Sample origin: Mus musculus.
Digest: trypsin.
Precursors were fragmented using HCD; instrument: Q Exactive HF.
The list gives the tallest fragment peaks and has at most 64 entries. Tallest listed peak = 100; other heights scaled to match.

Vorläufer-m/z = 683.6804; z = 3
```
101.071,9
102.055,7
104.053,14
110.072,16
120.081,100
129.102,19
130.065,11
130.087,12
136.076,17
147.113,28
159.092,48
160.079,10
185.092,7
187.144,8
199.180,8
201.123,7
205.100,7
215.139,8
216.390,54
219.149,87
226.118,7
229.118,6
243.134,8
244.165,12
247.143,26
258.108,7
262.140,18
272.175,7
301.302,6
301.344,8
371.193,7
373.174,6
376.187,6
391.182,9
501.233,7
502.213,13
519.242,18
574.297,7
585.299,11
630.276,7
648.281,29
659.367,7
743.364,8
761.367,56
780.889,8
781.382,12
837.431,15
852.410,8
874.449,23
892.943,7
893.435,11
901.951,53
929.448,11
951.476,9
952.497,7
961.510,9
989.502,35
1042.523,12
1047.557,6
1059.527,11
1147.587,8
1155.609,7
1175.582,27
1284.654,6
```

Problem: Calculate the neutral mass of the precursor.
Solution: 2048.019 Da, from (m/z − 1.00728) × 3.

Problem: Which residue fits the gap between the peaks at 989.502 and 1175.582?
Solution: With a residue mass of 186.079, tryptophan (W) matches the gap of 186.080.

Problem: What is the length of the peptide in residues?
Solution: Peptide length = 17 residues.

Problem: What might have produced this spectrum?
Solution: FVELARDSAWILEQEDK, probability 99%

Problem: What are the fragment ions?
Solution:
mz,ion
147.11,y(1)
262.14,y(2)
391.18,y(3)
519.24,y(4)
648.28,y(5)
761.37,y(6)
874.45,y(7)
780.89,y(13)^2
837.43,y(14)^2
901.95,y(15)^2
951.48,y(16)^2
247.14,b(2)
376.19,b(3)
989.50,b(9)
1175.58,b(10)
129.10,y(1)-H2O
130.09,y(1)-NH3
373.17,y(3)-H2O
501.23,y(4)-H2O
502.21,y(4)-NH3
630.28,y(5)-H2O
743.36,y(6)-H2O
1042.52,y(8)-H2O
892.94,y(15)-H2O^2
893.44,y(15)-NH3^2
219.15,a(2)
961.51,a(9)
1147.59,a(10)
201.12,VE-CO internal
215.14,EL-CO internal
229.12,VE internal
243.13,EL internal
258.11,EQ internal
371.19,LEQ internal
101.07,Q immonium
102.06,E immonium
120.08,F immonium
159.09,W immonium

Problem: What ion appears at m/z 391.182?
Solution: Ion: y(3). m/z: 391.182. Corresponds to the last 3 residues (EDK), charge 1+.

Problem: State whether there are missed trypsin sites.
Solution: 1 (after R6).